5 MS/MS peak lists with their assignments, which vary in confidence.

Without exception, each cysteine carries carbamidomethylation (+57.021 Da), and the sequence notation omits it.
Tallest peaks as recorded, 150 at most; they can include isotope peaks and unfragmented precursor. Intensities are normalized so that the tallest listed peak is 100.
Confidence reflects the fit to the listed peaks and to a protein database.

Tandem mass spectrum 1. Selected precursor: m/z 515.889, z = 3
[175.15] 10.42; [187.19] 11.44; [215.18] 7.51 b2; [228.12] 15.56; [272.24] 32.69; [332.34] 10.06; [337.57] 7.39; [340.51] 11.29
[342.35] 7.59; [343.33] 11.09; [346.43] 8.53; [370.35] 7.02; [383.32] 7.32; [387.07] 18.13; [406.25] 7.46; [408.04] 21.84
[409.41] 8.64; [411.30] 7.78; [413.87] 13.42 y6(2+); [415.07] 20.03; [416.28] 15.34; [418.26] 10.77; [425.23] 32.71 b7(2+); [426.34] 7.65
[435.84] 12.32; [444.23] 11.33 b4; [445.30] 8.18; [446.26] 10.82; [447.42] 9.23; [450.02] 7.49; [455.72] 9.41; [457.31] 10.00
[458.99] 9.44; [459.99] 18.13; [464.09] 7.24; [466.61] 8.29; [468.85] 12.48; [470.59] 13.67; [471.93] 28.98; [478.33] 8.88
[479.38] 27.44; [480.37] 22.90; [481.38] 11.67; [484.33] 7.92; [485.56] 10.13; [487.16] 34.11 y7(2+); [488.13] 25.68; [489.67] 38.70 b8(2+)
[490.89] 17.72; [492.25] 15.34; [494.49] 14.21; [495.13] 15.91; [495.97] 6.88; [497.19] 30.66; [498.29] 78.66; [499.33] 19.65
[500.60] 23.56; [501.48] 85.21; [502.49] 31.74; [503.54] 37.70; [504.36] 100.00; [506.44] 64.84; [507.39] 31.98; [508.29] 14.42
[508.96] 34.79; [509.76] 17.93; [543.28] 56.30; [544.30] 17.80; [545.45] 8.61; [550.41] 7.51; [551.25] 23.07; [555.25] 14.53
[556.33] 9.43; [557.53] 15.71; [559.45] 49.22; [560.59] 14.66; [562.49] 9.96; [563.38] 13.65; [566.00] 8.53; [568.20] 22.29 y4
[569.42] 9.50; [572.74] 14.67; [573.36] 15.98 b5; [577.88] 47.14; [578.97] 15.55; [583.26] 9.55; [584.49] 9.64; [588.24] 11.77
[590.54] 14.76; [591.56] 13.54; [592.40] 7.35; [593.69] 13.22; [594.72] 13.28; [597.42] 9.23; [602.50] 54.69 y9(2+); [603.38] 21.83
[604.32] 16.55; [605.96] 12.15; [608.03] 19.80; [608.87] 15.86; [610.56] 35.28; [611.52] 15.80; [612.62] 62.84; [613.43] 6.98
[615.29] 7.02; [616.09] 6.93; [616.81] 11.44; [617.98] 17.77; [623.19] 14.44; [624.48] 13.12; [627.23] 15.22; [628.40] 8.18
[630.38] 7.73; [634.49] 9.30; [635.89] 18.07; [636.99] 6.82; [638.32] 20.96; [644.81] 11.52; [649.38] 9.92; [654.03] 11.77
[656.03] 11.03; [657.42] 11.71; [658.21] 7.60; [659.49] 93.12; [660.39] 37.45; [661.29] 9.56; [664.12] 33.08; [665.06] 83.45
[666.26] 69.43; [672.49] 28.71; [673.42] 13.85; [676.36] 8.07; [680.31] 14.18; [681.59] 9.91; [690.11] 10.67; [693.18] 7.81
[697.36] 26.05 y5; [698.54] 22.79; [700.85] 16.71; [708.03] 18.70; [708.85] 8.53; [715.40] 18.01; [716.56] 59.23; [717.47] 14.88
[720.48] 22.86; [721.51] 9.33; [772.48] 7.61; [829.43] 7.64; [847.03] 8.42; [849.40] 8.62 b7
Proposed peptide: DVQTEFEECFNK - high, 90%

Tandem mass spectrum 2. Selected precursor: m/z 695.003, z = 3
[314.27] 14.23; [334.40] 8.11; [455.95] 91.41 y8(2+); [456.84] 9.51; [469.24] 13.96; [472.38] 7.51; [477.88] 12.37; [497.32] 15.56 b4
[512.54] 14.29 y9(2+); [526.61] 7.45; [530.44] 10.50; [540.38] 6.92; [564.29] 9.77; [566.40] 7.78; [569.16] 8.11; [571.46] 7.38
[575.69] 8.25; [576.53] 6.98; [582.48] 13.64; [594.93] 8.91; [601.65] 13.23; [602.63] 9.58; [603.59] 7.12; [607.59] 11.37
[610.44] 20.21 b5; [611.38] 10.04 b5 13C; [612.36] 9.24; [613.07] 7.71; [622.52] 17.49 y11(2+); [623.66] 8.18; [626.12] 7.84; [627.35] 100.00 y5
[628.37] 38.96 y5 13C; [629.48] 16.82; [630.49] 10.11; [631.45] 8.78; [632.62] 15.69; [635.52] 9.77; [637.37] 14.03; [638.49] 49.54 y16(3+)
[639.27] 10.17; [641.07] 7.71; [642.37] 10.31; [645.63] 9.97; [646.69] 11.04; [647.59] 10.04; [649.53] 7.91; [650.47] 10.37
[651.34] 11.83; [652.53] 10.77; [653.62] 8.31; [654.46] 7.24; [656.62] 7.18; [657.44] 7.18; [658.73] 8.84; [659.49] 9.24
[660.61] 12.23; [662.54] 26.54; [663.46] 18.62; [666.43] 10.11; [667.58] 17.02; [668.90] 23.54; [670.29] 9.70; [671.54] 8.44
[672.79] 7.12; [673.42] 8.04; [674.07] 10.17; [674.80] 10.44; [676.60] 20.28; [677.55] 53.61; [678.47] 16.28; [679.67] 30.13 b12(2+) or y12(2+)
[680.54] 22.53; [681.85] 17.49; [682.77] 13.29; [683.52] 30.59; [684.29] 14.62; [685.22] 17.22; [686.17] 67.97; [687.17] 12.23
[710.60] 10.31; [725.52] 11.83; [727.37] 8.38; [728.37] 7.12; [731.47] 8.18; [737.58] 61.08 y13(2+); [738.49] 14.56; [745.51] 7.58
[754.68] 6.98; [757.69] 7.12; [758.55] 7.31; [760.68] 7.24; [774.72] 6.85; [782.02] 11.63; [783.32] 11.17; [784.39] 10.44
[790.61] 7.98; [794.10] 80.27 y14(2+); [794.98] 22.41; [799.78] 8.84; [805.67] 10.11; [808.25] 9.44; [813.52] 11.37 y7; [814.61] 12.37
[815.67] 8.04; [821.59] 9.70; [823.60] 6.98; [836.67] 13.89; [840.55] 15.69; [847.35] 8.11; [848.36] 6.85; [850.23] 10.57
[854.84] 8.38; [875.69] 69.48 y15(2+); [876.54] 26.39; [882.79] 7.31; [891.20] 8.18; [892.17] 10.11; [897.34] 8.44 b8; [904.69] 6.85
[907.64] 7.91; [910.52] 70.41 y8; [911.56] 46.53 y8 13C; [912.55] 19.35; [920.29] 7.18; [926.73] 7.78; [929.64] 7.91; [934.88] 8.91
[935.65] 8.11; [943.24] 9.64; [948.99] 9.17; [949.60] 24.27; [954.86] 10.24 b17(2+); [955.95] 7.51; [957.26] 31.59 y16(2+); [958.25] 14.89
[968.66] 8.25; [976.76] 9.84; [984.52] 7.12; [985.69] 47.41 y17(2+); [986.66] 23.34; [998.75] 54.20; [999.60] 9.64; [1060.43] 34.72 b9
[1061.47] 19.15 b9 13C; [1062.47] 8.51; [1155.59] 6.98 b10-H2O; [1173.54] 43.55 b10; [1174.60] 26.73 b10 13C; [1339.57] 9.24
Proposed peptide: IGYYIDDGYIPSVPSMHR - low, 50%; or IGYYLDDGYIPSVPSMHR - low, 50%
Mass alone cannot separate the I and L versions.

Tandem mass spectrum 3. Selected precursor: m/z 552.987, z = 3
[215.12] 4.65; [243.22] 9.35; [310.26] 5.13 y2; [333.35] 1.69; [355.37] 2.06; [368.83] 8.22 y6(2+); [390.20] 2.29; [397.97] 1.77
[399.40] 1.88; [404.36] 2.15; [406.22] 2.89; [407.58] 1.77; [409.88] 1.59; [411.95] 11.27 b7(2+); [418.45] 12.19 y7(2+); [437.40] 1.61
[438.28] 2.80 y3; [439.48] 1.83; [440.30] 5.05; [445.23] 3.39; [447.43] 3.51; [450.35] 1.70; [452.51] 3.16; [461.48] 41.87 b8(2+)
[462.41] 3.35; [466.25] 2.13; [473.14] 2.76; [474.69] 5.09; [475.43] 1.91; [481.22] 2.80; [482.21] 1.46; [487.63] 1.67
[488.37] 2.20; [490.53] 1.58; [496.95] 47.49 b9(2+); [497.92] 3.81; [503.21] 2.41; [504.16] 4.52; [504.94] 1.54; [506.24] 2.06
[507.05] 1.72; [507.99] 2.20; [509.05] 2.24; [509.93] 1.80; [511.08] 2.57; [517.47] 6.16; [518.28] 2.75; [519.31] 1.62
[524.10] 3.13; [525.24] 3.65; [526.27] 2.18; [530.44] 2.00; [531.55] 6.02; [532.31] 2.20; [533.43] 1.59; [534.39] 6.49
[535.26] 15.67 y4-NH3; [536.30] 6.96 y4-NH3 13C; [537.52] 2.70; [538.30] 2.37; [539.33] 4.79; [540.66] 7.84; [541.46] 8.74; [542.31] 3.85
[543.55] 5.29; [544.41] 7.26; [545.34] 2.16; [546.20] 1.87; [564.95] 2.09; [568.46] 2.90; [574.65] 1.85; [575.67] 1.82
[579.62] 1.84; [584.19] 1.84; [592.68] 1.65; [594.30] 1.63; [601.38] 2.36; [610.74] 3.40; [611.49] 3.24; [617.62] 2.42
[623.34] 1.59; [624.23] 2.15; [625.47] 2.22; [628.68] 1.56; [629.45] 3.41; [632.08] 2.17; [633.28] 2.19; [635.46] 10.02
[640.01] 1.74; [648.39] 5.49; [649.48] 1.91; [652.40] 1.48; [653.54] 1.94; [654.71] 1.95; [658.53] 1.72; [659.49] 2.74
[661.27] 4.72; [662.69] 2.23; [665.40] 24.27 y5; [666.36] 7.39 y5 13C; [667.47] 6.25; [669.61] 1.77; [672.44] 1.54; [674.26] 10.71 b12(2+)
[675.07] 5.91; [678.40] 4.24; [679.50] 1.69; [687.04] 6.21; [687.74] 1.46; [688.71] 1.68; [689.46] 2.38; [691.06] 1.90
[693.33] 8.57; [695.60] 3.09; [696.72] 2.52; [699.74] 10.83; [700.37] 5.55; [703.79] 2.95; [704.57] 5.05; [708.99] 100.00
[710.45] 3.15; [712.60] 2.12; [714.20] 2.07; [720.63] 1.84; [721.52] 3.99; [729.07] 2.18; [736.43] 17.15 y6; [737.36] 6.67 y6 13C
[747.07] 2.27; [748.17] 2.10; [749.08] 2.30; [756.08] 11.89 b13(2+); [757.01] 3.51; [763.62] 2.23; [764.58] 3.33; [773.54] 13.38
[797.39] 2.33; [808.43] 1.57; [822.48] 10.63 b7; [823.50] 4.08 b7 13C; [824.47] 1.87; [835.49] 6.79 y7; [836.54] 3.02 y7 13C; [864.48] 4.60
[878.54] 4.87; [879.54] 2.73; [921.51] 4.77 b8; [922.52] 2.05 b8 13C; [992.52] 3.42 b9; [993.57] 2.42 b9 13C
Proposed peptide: IHPFTLLVALNQYK - very high, 99%

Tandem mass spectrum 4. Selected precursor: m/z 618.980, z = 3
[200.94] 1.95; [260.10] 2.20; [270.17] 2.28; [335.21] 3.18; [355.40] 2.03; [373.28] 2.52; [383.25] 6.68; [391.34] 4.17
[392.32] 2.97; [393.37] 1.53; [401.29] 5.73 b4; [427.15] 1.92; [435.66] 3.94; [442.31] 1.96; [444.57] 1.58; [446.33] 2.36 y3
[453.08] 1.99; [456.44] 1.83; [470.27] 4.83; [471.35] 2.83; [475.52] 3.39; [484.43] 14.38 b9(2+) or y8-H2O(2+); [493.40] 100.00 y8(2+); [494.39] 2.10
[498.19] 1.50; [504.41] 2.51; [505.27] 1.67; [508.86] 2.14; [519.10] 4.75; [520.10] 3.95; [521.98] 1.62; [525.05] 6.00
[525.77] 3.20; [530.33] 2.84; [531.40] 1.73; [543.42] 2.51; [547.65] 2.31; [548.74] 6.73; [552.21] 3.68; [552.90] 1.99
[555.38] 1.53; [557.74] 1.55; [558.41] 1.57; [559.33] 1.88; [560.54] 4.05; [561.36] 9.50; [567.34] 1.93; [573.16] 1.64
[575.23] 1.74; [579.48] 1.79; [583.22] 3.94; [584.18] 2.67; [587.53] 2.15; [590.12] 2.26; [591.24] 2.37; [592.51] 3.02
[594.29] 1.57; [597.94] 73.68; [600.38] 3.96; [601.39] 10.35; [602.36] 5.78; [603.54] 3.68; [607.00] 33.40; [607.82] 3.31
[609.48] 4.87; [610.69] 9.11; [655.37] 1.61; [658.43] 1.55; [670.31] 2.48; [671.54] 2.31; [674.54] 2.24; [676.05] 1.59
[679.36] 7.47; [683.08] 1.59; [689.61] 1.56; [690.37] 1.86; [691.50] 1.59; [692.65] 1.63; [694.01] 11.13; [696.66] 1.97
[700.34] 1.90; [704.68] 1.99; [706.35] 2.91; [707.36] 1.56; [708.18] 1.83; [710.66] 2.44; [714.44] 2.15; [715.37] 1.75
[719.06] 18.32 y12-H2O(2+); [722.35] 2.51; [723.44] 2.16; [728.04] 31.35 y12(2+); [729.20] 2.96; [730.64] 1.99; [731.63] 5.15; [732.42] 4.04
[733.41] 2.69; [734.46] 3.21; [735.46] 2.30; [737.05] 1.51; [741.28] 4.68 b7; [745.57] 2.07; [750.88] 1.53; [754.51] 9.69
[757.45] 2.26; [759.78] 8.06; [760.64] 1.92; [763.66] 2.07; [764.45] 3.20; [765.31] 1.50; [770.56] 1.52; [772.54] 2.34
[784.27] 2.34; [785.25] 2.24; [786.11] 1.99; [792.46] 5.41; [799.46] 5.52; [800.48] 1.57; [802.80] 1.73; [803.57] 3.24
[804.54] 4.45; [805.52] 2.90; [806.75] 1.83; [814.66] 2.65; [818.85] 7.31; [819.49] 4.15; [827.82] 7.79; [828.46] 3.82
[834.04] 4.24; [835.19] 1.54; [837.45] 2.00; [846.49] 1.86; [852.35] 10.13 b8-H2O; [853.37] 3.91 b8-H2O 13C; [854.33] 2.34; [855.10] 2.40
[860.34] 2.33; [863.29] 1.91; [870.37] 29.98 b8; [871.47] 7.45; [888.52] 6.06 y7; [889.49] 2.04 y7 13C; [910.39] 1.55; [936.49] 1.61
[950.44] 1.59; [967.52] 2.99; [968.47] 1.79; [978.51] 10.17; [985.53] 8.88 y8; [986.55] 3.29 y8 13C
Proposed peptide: AESLPNEEPPTFPIWK - very high, 99%

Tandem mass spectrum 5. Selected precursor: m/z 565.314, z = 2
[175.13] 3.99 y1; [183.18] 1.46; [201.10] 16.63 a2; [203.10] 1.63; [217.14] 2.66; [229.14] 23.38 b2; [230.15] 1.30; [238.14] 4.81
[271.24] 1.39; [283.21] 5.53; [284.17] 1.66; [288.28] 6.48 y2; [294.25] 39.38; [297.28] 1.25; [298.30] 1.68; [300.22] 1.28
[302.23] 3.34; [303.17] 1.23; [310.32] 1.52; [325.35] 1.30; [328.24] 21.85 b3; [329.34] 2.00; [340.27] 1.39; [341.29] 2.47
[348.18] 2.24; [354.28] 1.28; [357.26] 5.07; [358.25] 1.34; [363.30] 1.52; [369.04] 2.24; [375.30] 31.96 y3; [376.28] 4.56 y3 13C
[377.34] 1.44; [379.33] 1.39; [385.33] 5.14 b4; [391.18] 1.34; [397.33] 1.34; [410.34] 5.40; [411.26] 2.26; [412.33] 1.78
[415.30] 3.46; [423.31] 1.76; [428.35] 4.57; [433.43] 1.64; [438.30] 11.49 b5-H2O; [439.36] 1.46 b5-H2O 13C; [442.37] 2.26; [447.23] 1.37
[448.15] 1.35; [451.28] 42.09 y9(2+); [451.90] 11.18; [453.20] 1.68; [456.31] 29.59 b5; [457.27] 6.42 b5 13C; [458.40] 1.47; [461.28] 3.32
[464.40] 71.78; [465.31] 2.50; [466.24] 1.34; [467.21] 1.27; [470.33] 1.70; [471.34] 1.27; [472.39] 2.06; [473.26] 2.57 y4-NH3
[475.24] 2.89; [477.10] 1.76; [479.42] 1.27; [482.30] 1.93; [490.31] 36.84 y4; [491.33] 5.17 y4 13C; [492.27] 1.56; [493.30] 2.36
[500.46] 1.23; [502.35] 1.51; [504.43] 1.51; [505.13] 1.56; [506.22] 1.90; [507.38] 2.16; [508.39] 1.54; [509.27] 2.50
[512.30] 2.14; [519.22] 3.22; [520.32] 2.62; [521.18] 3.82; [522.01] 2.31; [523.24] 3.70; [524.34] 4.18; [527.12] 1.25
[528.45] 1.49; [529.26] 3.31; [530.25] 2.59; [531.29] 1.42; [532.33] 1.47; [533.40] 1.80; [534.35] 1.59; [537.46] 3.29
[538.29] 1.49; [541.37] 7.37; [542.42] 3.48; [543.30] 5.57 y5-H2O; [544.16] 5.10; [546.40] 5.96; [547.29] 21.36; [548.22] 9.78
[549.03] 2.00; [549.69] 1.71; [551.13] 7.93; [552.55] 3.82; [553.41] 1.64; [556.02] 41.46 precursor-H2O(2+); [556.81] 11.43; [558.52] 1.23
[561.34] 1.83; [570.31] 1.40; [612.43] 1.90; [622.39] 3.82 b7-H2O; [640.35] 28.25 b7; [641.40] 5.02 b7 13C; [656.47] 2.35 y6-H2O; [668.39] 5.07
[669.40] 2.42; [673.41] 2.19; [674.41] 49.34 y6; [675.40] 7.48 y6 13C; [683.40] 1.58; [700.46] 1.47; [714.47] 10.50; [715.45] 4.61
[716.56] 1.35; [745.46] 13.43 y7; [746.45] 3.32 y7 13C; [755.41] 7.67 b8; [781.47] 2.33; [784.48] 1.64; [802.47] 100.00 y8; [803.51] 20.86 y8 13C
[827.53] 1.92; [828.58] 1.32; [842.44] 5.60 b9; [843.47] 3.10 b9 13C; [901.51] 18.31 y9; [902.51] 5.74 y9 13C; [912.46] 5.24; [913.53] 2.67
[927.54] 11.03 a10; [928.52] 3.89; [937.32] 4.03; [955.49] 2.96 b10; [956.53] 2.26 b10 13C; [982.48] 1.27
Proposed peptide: DLVGALADSIR - very high, 99%

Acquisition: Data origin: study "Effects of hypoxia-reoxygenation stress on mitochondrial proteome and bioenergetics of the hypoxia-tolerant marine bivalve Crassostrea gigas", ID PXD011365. Sample organism: Magallana gigas. Proteins were cut into peptides with trypsin. MS2 resolution: low (0.5 m/z tolerance).